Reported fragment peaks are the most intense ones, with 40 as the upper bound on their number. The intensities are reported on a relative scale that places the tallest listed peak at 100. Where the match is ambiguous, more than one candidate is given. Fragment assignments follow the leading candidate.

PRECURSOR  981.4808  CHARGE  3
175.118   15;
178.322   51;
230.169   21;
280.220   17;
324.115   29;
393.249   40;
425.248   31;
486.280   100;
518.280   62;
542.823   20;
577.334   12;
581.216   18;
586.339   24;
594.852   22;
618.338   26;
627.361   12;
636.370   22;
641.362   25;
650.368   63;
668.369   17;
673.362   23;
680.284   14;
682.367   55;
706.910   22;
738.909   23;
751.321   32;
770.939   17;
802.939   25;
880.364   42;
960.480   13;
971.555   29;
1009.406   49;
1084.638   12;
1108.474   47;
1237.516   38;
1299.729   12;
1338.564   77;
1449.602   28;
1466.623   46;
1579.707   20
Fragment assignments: 175.118 is y1 +R; 324.115 is y2 +C(mmts); 581.216 is y4 +QE; 680.284 is y5 +V; 751.321 is y6 +A; 880.364 is y7 +E; 1009.406 is y8 +E; 1108.474 is y9 +V; 1237.516 is y10 +E; 1338.564 is y11 +T; 1466.623 is y12 +Q; 1579.707 is y13 +L; 425.248 is b3 2+ +(tmt)-K(tmt)M(ox)D; 518.280 is b5 2+ +AD; 618.338 is b7 2+ +LS; 682.367 is b8 2+ +Q; 738.909 is b9 2+ +L; 802.939 is b10 2+ +Q; 1449.602 is y12-NH3; 971.555 is b5-CH4SO; 1084.638 is b6-CH4SO; 1299.729 is b8-CH4SO; 673.362 is b8-H2O 2+; 230.169 is tag ion
Sequence: (tmt)-K(tmt)M(ox)DADLSQLQTEVEEAVQEC(mmts)R
Estimated confidence: near certain
Chemical formula: C115[13C]8H206N30[15N]2O44S3
Calculated monoisotopic mass: 2941.4237 Da
Precursor error: -1.1 ppm
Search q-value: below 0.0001
Organism: Mus musculus
Precursor neutral mass: 2941.421 Da
Residues whose order the peaks leave open: K1-D3, A4-D5, L6-S7, Q18-E19

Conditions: The sample comes from Mus musculus. Digestion was done with trypsin. Which instrument? Orbitrap Fusion Lumos.